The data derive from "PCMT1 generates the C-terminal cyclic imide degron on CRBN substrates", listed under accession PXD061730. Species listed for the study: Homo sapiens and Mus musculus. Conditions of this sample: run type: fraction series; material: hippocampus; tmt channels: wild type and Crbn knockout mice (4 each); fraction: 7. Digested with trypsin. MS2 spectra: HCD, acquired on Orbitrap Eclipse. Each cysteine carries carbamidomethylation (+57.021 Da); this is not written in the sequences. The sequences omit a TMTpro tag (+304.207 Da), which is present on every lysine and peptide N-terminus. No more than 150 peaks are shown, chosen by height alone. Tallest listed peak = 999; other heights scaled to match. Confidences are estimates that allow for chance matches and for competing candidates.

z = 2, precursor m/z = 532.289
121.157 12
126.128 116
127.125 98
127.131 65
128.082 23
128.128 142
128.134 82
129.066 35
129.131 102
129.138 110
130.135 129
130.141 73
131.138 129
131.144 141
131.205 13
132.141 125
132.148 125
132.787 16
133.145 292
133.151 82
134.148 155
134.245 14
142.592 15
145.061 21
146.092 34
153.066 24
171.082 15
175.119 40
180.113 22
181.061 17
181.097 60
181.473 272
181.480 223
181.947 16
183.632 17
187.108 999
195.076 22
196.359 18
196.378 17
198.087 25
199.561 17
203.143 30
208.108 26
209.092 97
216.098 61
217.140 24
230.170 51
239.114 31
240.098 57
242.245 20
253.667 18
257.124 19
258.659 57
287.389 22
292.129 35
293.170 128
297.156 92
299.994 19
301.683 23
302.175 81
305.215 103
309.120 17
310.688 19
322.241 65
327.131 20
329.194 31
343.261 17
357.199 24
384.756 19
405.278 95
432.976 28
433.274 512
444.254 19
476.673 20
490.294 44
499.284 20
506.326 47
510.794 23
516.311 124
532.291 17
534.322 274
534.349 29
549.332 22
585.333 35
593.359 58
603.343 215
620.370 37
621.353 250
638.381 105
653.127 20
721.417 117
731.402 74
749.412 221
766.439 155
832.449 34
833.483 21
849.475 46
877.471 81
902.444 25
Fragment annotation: {"187.11": "y2 +PA", "433.27": "b1 +Q", "534.32": "b2 +T", "621.35": "b3 +S", "749.41": "b4 +Q", "877.47": "b5 +Q", "297.16": "y3-H2O", "516.31": "b2-H2O", "603.34": "b3-H2O", "731.40": "b4-H2O", "405.28": "a1", "506.33": "a2", "593.36": "a3", "721.42": "a4", "849.48": "a5", "532.29": "p^2", "198.09": "internal-SQ-H2O", "216.10": "internal-SQ", "257.12": "internal-QQ", "305.22": "intact tag", "126.13": "reporter", "127.13": "reporter", "127.13": "reporter", "128.13": "reporter", "128.13": "reporter", "129.13": "reporter", "129.14": "reporter", "130.14": "reporter", "130.14": "reporter", "131.14": "reporter", "131.14": "reporter", "132.14": "reporter", "132.15": "reporter", "133.15": "reporter", "133.15": "reporter", "134.15": "reporter"}
Best candidate: QTSQQPA (0.90)
PTMs: only the fixed ones
Explained intensity: 68%
Backbone bonds with an ion: 5 of 6
Observed mass: 1062.563 Da